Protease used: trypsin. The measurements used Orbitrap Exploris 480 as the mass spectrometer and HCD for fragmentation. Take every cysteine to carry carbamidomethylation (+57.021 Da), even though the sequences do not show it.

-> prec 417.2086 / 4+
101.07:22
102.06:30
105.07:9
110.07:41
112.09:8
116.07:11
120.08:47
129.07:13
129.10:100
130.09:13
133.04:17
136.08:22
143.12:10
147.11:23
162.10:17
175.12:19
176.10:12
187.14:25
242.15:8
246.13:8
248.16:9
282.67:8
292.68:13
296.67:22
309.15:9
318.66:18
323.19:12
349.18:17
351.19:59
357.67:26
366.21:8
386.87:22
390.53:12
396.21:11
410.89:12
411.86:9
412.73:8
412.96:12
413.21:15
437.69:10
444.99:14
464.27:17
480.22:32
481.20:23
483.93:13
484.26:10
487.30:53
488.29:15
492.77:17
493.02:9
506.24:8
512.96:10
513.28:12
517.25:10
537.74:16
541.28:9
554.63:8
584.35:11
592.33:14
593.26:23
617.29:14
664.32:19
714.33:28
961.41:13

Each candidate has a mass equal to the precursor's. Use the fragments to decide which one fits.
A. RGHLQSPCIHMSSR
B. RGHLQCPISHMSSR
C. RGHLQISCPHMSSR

Option C, RGHLQISCPHMSSR.

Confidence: 99%
Ion assignments: 101.07: immonium Q | 110.07: immonium H | 112.09: immonium R-NH3 | 133.04: immonium C(cam) | 175.12: y(1) | 176.10: b(3)++ | 296.67: b(5)++ | 309.15: y(5)++ | 323.19: a(3) | 349.18: y(3) | 351.19: b(3) | 357.67: y(6)++ | 396.21: b(10)+++ | 412.96: parent-NH3++++ | 413.21: parent-NH3++++ M+1 | 437.69: y(7)++ | 464.27: b(4) | 480.22: y(4) | 481.20: y(8)++ | 537.74: y(9)++ | 592.33: b(5) | 593.26: y(10)-NH3++ | 617.29: y(5) | 714.33: y(6) | 961.41: y(8)